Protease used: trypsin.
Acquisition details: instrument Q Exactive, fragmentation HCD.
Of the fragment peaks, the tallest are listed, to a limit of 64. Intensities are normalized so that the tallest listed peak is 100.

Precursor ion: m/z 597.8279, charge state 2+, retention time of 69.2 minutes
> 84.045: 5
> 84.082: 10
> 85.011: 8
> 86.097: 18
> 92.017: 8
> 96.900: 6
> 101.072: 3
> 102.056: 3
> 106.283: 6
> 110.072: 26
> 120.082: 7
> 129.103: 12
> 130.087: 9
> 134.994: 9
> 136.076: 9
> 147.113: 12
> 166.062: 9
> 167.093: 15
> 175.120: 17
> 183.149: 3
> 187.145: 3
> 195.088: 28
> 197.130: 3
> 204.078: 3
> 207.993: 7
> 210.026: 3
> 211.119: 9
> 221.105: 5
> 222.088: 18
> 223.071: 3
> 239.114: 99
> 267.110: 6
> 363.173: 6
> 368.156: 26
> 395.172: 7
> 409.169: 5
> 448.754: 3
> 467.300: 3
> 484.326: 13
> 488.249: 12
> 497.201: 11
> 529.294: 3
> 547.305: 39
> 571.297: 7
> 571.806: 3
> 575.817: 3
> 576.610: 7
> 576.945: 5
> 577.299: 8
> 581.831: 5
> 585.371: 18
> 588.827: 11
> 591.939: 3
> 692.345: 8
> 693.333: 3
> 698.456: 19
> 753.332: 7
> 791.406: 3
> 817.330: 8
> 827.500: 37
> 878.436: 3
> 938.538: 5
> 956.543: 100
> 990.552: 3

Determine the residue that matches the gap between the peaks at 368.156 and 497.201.
The gap is 129.045, which matches glutamine (Q) with deamidation, residue mass 129.043.

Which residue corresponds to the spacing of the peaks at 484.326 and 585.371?
Subtraction gives 101.045, which matches the residue mass of threonine (T) (101.048).

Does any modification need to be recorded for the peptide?
Yes, the peptide bears deamidation on Q4.

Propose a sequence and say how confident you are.
- THEQ(deam)LTPLVR - 99%

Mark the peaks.
175.120 -> y1, 484.326 -> y4, 585.371 -> y5, 698.456 -> y6, 827.500 -> y7, 956.543 -> y8, 547.305 -> y9 2+, 239.114 -> b2, 368.156 -> b3, 497.201 -> b4, 467.300 -> y4-NH3, 938.538 -> y8-H2O, 221.105 -> b2-H2O, 211.119 -> a2, 588.827 -> prec-H2O 2+, 267.110 -> HE internal, 84.045 -> imm E-H2O, 86.097 -> imm L/I, 102.056 -> imm E, 110.072 -> imm H

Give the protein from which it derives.
Apolipoprotein A-II (Apoa2, P09813), residues 68 to 77.

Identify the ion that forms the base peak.
The ion at m/z 956.543 is y8, corresponding to the last 8 residues (EQLTPLVR), charge 1+.

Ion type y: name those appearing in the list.
y1, y4, y5, y6, y7, y8 and y9.

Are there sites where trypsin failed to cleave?
None were missed.